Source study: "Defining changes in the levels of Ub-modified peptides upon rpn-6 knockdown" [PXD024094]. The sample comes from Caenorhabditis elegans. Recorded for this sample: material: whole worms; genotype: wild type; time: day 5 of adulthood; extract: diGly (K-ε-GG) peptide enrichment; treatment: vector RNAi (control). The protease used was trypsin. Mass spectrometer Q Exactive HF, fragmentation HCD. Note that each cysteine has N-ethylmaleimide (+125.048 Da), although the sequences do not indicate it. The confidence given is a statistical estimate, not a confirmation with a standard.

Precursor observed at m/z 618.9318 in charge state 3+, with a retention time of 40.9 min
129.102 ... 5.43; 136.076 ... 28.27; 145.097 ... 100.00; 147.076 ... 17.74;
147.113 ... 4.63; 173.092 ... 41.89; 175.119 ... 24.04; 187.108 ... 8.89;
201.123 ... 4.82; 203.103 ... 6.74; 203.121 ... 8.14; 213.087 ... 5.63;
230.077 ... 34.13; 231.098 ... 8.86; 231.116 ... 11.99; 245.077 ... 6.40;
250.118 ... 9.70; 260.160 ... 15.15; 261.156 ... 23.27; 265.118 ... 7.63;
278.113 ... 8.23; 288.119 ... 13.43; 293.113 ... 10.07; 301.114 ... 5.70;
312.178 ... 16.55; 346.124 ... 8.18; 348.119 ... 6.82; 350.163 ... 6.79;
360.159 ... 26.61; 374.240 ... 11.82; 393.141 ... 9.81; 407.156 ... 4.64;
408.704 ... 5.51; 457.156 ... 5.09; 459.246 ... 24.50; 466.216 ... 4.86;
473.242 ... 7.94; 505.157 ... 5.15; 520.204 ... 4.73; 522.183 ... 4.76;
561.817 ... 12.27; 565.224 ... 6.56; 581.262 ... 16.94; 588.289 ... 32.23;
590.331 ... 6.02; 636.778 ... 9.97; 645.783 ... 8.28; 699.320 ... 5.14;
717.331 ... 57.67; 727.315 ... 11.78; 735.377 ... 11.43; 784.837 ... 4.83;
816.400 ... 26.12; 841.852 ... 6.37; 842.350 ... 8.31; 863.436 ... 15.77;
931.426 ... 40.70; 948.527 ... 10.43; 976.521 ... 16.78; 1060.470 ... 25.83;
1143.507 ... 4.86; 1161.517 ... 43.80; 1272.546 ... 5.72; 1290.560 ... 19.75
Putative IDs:
1) TADNYETEDVEEFHR: 99%
Chemical formula: C78H111N21O32
Peak annotations: 136.076 (Imm-Y), 145.097 (a2), 173.092 (b2), 175.119 (y1), 203.103 (internal ET-CO), 213.087 (internal ET-H2O), 230.077 (internal DN), 231.098 (internal ET), 245.077 (internal ED), 250.118 (internal NY-CO), 265.118 (internal YE-CO), 278.113 (internal NY), 288.119 (b3), 293.113 (internal YE), 301.114 (internal ADN), 312.178 (y2), 346.124 (internal TED), 350.163 (y5-H2O²⁺), 393.141 (internal DNY), 407.156 (internal NYE), 408.704 (y6²⁺), 459.246 (y3), 466.216 (y7²⁺), 522.183 (internal DNYE), 565.224 (b5), 581.262 (y9²⁺), 588.289 (y4), 636.778 (y10-H2O²⁺), 645.783 (y10²⁺), 699.320 (y5-H2O), 717.331 (y5), 727.315 (y11²⁺), 816.400 (y6), 841.852 (y13²⁺), 842.350 (y13²⁺ iso1), 931.426 (y7), 1060.470 (y8), 1143.507 (y9-H2O), 1161.517 (y9), 1272.546 (y10-H2O), 1290.560 (y10)